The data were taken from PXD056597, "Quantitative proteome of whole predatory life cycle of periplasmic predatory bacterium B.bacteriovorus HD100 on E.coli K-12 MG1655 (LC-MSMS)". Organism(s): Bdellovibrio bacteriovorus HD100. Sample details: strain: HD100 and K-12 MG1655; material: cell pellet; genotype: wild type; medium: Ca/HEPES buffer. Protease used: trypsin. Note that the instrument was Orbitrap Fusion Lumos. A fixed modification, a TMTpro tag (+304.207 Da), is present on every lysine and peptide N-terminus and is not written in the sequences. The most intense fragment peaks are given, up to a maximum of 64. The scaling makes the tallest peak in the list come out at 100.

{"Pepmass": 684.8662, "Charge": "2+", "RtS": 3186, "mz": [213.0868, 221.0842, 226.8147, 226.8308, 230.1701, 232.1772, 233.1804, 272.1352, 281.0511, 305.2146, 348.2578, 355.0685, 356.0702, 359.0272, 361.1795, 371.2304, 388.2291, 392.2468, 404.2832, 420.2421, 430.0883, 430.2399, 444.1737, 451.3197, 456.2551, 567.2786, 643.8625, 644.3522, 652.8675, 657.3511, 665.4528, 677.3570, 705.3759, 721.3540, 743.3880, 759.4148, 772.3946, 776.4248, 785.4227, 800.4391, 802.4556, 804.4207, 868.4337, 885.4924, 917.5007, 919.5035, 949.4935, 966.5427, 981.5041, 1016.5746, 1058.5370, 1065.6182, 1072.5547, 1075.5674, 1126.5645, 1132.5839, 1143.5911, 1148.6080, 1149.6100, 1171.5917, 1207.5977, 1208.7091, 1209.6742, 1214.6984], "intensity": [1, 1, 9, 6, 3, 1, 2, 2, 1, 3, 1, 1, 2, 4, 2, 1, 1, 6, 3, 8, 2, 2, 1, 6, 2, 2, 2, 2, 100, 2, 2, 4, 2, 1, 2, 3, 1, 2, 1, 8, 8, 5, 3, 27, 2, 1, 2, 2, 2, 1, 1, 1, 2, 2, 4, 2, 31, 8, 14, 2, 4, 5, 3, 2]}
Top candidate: DM(+15.99)PGFIVNR
Match confidence: fairly confident, 90%
Mods: oxidation on M2; Formula: C54[13C]7H98N14[15N]2O17S; Monoisotopic mass: 1367.7192 Da; Error: -1.0 ppm; Explained intensity: 52%; Cleavages seen: 5 of 8; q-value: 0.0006; Protein: 3-hydroxybutyryl-CoA dehydrogenase (Bd1850, Q6MM00); Residues: 184-192; Order not shown by the fragments: P3-G4, V7-R9
Ions assigned:
272.14,y2-NH3
305.21,cleaved tag
388.23,y3
392.25,a1
420.24,b1
567.28,b2
652.87,parent-CH4SO 2+
657.35,b4-CH4SO
721.35,b4
785.42,y7-NH3
802.46,y7
804.42,b5-CH4SO
868.43,b5
885.49,y8-CH4SO
917.50,b6-CH4SO
949.49,y8
981.50,b6
1016.57,b7-CH4SO